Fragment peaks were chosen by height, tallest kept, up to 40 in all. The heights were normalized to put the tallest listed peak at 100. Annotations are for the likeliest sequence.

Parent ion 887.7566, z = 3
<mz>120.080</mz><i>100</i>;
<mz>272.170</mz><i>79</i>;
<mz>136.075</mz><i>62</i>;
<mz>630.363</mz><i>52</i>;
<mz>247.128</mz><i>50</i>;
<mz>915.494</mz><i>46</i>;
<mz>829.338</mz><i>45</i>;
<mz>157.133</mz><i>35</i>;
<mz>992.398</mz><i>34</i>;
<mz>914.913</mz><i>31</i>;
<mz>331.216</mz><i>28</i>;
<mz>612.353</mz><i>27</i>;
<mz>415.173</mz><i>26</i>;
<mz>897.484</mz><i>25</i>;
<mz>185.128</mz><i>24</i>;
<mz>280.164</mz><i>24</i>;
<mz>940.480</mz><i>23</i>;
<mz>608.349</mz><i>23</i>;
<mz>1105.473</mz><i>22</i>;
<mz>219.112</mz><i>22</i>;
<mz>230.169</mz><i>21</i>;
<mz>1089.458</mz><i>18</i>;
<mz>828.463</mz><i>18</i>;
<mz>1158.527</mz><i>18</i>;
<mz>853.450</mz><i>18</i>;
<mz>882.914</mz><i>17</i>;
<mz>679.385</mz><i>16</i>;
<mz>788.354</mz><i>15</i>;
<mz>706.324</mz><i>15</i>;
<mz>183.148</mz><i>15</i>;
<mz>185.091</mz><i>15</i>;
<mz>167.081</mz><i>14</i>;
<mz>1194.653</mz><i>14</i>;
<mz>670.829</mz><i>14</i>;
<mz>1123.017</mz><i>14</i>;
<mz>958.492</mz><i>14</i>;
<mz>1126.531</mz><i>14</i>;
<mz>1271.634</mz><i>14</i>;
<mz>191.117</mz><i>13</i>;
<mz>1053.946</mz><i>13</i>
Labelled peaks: 272.170 (y2+ +PR) | 706.324 (y6+) | 331.216 (b1+ +(tmt)-T) | 630.363 (b4+ +PTT) | 828.463 (b6+ +PT) | 915.494 (b7+ +S) | 608.349 (y6-H3PO4+) | 679.385 (y7-H3PO4+) | 853.450 (y9-H3PO4+) | 940.480 (y10-H3PO4+) | 1271.634 (y13-H3PO4+) | 612.353 (b4-H2O+) | 897.484 (b7-H2O+) | 1194.653 (b10-H3PO4+) | 167.081 (int. SP-H2O) | 185.091 (int. SP) | 120.080 (imm(F)) | 230.169 (tag ion)
Interpretation: (tmt)-TPTTPTSPLS(ph)PSFSSSAGPLS(ph)PR
Posterior probability: 85%
Formula: C107[13C]4H180N27[15N]O43P2
Matched intensity: 50%
Bonds covered: 6 of 22
Protein's organism: Danio rerio
Measured neutral mass: 2660.248 Da

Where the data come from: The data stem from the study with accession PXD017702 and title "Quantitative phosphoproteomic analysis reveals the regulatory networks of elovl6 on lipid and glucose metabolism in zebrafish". Biological source: Danio rerio. Cleavage enzyme: trypsin. Spectra were acquired by HCD fragmentation; the instrument was Q Exactive Plus.